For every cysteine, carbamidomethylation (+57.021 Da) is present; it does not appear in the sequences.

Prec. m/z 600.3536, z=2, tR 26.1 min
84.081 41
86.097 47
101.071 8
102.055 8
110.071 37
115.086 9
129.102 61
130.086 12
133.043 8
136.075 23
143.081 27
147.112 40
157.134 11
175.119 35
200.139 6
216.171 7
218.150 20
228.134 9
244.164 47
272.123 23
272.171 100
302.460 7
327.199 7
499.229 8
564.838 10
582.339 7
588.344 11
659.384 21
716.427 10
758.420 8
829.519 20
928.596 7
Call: AAEVIKQELAK
Match probability: 99%
Monoisotopic mass: 1198.6921 Da
Explained intensity: 52%
Protein match: Tetratricopeptide repeat protein 27 (100122529, A0A7M7G7G3)
Protein positions: 433-443
Organism: Nasonia vitripennis
Order not fixed by the main ion series: Q7-L9
Peak identities: 84.081 -> imm(K-NH3) | 86.097 -> imm(L/I) | 101.071 -> imm(Q) | 102.055 -> imm(E) | 115.086 -> a2 | 129.102 -> y1-H2O | 130.086 -> y1-NH3 | 143.081 -> b2 | 147.112 -> y1 | 200.139 -> y2-H2O | 218.150 -> y2 | 272.123 -> b3 | 564.838 -> y10++ | 588.344 -> y5 | 716.427 -> y6 | 829.519 -> y7 | 928.596 -> y8

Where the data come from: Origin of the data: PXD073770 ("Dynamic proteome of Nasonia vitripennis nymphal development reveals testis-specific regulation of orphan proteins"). Derived from Nasonia vitripennis. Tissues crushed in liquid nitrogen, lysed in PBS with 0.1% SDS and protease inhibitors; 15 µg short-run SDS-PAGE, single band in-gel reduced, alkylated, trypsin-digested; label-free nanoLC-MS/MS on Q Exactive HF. The digesting enzyme was trypsin. Instrument = Q Exactive HF.